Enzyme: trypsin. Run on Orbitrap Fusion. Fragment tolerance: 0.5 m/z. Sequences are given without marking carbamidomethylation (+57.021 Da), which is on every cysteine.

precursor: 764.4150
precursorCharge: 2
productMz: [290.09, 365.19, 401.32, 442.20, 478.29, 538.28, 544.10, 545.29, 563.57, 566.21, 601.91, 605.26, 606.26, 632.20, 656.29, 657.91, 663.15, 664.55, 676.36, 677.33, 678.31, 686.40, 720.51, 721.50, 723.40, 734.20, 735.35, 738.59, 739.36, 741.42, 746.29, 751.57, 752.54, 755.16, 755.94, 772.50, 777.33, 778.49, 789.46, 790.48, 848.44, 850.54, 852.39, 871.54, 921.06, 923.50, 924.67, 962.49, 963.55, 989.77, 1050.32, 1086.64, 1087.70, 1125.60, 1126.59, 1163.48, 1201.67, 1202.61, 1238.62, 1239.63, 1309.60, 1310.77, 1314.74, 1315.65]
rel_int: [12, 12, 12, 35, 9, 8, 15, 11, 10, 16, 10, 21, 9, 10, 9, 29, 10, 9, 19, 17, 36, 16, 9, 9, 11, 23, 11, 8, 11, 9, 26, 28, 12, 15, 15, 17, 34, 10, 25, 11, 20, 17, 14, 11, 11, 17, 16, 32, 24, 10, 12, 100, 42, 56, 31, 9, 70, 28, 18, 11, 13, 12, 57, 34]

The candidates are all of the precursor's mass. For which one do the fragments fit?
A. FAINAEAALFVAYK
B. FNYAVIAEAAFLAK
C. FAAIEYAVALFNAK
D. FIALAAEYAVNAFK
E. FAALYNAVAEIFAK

Select E (FAALYNAVAEIFAK). Matched b and y ions: 2 for A, 3 for B, 7 for C, 2 for D and 17 for E.

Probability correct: 99%
Assignments: b3 290.09, y3 365.19, y4 478.29, a5 538.28, b5 566.21, y6 678.31, y7 777.33, y7 13C 778.49, y8 848.44, b8 850.54, y9 962.49, y9 13C 963.55, y10 1125.60, y10 13C 1126.59, b11 1163.48, y11 1238.62, y11 13C 1239.63, y12 1309.60, y12 13C 1310.77